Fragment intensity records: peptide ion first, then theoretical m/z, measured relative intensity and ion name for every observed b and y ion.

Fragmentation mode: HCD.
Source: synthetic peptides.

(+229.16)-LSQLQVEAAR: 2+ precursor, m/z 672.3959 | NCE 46
	175.119 <88> <y1>
	246.156 <10> <y2>
	273.156 <3> <y5^2>
	317.193 <40> <y3>
	343.254 <33> <b1>
	430.286 <37> <b2>
	446.236 <10> <y4>
	545.304 <6> <y5>
	558.345 <100> <b3>
	671.429 <41> <b4>
	673.363 <5> <y6>
	786.447 <6> <y7>
	799.488 <37> <b5>
	898.556 <4> <b6>
	1001.537 <11> <y9>
	1027.599 <5> <b7>

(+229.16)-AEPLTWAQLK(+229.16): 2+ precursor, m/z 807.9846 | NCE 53
	301.207 <100> <b1>
	376.276 <28> <y1>
	430.250 <72> <b2>
	489.360 <10> <y2>
	527.303 <21> <b3>
	617.418 <3> <y3>
	640.387 <11> <b4>
	688.456 <4> <y4>
	741.434 <6> <b5>

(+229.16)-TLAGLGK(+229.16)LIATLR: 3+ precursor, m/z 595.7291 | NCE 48
	175.119 <100> <y1>
	287.190 <16> <y5^2>
	288.203 <12> <y2>
	331.218 <60> <b1>
	389.251 <9> <y3>
	444.302 <38> <b2>
	460.288 <16> <y4>
	515.339 <27> <b3>
	522.361 <3> <y7^2>
	550.366 <81> <b7^2>
	550.871 <43> <y8^2>
	572.361 <48> <b4>
	573.372 <22> <y5>
	606.908 <40> <b8^2>
	607.413 <28> <y9^2>
	635.924 <10> <y10^2>
	663.450 <21> <b9^2>
	671.443 <11> <y11^2>
	685.445 <13> <b5>
	686.456 <14> <y6>
	698.968 <10> <b10^2>
	727.985 <11> <y12^2>
	742.466 <8> <b6>
	749.492 <2> <b11^2>
	806.034 <3> <b12^2>
	1100.735 <5> <y8>
	1270.841 <4> <y10>
	1341.878 <4> <y11>

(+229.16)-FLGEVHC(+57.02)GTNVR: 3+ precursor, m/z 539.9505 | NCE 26
	175.119 <9> <y1>
	274.187 <1> <y2>
	353.669 <4> <y6^2>
	377.239 <3> <b1>
	388.230 <2> <y3>
	422.198 <66> <y7^2>
	456.761 <51> <b6^2>
	471.732 <55> <y8^2>
	489.278 <4> <y4>
	490.323 <3> <b2>
	536.776 <23> <b7^2>
	546.299 <45> <y5>
	564.764 <2> <y10^2>
	565.287 <4> <b8^2>
	615.811 <3> <b9^2>
	621.306 <3> <y11^2>
	672.832 <10> <b10^2>
	676.387 <75> <b4>
	706.330 <100> <y6>
	722.366 <8> <b11^2>
	775.455 <70> <b5>
	843.389 <17> <y7>
	912.514 <3> <b6>
	942.457 <1> <y8>

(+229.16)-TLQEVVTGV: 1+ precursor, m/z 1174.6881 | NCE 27
	331.218 <7> <b1>
	444.302 <14> <b2>
	572.361 <18> <b3>
	701.403 <44> <b4>
	731.393 <1> <y7>
	800.472 <83> <b5>
	899.540 <100> <b6>
	1000.588 <53> <b7>
	1057.609 <16> <b8>

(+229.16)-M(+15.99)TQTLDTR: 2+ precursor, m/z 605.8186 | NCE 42
	175.119 <14> <y1>
	276.167 <100> <y2>
	377.206 <2> <b1>
	605.325 <2> <y5>
	606.312 <4> <b3>
	707.360 <1> <b4>
	733.384 <9> <y6>
	834.432 <4> <y7>
	935.471 <1> <b6>

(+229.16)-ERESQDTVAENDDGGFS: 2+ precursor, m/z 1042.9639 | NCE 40
	253.118 <29> <y2>
	359.213 <22> <b1>
	515.314 <17> <b2>
	587.799 <66> <b8^2>
	623.317 <63> <b9^2>
	644.357 <10> <b3>
	687.839 <41> <b10^2>
	731.389 <12> <b4>
	744.860 <15> <b11^2>
	802.373 <29> <b12^2>
	859.447 <15> <b5>
	859.887 <32> <b13^2>
	888.398 <12> <b14^2>
	916.908 <7> <b15^2>
	974.474 <100> <b6>
	1075.522 <27> <b7>
	1174.590 <17> <b8>
	1245.627 <10> <b9>
	1374.670 <7> <b10>

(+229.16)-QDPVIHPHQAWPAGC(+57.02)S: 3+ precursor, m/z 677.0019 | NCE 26
	266.081 <13> <y2>
	323.102 <9> <y3>
	394.139 <1> <y4>
	460.264 <3> <b6^2>
	473.256 <9> <b2>
	491.192 <42> <y5>
	570.308 <2> <b3>
	577.319 <4> <b8^2>
	641.349 <10> <b9^2>
	676.867 <66> <b10^2>
	769.907 <100> <b11^2>
	778.875 <3> <y14^2>
	782.461 <4> <b5>
	818.433 <2> <b12^2>
	853.952 <31> <b13^2>
	882.463 <31> <b14^2>
	919.520 <5> <b6>
	962.478 <1> <b15^2>